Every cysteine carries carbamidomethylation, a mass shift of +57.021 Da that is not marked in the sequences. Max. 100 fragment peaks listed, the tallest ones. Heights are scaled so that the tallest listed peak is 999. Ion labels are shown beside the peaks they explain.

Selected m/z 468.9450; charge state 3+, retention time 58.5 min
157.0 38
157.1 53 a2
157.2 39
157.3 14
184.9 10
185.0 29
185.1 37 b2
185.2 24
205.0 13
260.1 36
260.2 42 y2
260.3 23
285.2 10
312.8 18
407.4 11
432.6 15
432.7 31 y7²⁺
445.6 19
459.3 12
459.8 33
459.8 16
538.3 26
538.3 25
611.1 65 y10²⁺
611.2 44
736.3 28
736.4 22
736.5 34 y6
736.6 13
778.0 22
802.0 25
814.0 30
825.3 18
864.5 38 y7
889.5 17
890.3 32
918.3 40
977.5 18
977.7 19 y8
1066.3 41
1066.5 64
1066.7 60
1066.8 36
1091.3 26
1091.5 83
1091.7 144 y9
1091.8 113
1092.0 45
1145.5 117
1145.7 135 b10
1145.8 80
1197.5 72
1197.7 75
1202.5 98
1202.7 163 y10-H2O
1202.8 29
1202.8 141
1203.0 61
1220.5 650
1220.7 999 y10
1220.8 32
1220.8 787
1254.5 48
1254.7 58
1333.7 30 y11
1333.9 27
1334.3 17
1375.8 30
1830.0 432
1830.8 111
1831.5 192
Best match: AIENIKPHLELK (confidence 99%)
Bonds covered: 7 of 11 | Source protein: Small ribosomal subunit protein uS7 (rpsG, Q8VMU1) | Residues whose order the peaks leave open: P7-E10, L11-K12

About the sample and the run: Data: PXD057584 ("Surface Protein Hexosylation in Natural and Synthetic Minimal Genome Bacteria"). The study covers Mycoplasmoides genitalium G37 and Mycoplasma mycoides subsp. capri str. GM12. The sample: strain: JCVI-Syn3A; material: membrane-enriched cell fraction; genotype: synthetic minimal genome; medium: SP4 medium with 3 mg/mL maltose; time: stationary phase; extract: trypsin/Lys-C digest, C18 cleanup. The peptides come from proteins digested with trypsin. The mass spectrometer used for acquisition was LTQ Orbitrap Velos Pro. Low-resolution MS/MS; allow 0.5 m/z on fragment masses.